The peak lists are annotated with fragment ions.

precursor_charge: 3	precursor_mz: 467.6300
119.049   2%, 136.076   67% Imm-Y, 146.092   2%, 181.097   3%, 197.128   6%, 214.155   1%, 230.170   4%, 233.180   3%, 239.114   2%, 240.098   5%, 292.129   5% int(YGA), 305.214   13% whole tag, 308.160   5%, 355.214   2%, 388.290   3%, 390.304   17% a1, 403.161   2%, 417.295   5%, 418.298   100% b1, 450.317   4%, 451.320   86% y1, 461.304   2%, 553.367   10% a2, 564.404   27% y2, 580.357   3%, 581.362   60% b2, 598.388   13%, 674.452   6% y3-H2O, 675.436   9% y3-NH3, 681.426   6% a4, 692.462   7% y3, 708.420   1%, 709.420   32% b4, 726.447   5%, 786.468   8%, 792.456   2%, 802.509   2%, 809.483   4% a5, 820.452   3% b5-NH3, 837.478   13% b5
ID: (+304.21)-LYGAQIK(+304.21), 99%
Modifications: a TMTpro tag on the N-terminus and a TMTpro tag on K7 | Formula: C53[13C]14H111N11[15N]4O16 | Monoisotopic mass: 1399.8684 Da | Mass error: -0.2 ppm | Explained intensity: 85% | Observed mass: 1399.868 Da

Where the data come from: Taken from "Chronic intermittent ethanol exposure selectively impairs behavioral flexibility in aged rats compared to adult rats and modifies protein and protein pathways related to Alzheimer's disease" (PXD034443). Material from Rattus norvegicus was analysed. The sample: material: hippocampus; time: aged (70 weeks old at start); tmt mix: ethanol gavage and water gavage rats; fraction: 16. Proteolytic enzyme: trypsin. The measurements were made on Q Exactive HF.